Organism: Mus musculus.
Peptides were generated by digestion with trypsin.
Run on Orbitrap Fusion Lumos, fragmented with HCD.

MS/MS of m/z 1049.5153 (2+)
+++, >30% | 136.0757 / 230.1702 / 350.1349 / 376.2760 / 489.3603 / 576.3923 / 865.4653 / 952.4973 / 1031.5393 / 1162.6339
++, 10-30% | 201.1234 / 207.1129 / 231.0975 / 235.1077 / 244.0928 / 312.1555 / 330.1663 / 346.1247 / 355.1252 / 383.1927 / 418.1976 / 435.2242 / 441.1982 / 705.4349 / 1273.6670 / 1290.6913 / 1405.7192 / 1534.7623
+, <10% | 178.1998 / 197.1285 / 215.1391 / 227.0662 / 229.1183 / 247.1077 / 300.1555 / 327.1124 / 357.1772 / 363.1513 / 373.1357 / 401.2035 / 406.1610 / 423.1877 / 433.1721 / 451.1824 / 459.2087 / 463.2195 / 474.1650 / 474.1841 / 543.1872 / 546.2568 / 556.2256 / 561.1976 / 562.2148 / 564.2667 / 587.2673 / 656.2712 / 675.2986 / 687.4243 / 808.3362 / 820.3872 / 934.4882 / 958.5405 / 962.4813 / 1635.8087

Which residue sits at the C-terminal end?
Residue: lysine (K).

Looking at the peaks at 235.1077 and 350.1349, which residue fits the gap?
The distance between the peaks is 115.0272, which fits the residue mass of aspartate (D), 115.0269.

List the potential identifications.
* YADLTEDQLPSC[Carbamidomethyl]ESLK[TMT6plex] | fairly confident

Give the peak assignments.
136.0757 [Y immonium], 197.1285 [int(LT-H2O)], 201.1234 [int(SL)], 207.1129 [a2], 215.1391 [int(LT)], 229.1183 [int(DL)], 230.1702 [tag ion], 231.0975 [int(TE)], 235.1077 [b2], 244.0928 [int(DQ)], 300.1555 [int(ADL)], 312.1555 [int(DLT-H2O)], 330.1663 [int(DLT)], 346.1247 [int(TED)], 350.1349 [b3], 355.1252 [int(EDQ-H2O)], 357.1772 [int(DQL)], 373.1357 [int(EDQ)], 376.2760 [y1], 401.2035 [int(ADLT)], 435.2242 [a4], 459.2087 [int(DLTE)], 463.2195 [b4], 474.1650 [int(PSC[Carbamidomethyl]E)], 474.1841 [int(TEDQ)], 489.3603 [y2], 546.2568 [b5-H2O], 561.1976 [int(PSC[Carbamidomethyl]ES)], 564.2667 [b5], 576.3923 [y3], 675.2986 [b6-H2O], 687.4243 [y4-H2O], 705.4349 [y4], 808.3362 [b7], 865.4653 [y5], 934.4882 [y6-H2O], 952.4973 [y6], 1031.5393 [y7-H2O], 1162.6339 [y8], 1273.6670 [y9-NH3], 1290.6913 [y9], 1405.7192 [y10], 1534.7623 [y11], 1635.8087 [y12]

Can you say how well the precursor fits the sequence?
A theoretical m/z of 1049.5142 puts the error at +1.0 ppm.

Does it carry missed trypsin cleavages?
None were missed.

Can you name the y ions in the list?
y1, y2, y3, y4, y5, y6, y8, y9, y10, y11 and y12.